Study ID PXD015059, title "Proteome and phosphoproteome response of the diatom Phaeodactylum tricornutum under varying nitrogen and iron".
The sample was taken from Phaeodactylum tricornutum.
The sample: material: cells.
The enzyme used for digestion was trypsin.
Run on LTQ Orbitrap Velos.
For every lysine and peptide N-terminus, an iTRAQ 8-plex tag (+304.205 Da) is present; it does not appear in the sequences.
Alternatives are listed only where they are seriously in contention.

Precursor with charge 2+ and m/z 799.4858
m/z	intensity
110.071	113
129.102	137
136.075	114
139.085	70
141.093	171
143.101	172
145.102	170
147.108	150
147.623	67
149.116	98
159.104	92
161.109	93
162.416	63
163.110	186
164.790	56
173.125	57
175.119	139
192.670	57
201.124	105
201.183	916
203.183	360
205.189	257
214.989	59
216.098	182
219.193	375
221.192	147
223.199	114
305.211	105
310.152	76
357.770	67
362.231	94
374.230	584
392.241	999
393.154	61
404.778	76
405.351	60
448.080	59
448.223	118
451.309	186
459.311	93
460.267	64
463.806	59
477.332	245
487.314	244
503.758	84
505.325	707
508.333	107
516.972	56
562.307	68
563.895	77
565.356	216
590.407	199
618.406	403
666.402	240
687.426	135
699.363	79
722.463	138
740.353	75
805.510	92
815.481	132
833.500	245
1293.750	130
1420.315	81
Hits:
* SIISQVTGGK 99%
Theoretical neutral mass: 1596.9660 Da; Explained intensity: 45%; Bond coverage: 8 of 9
Peak assignments:
216.098	int SQ
305.211	intact tag
374.230	y5-H2O^2+
392.241	b1
451.309	y1
477.332	a2
487.314	b2-H2O
505.325	b2
508.333	y2
565.356	y3
590.407	a3
618.406	b3
666.402	y4
687.426	b4-H2O
815.481	b5-H2O
833.500	b5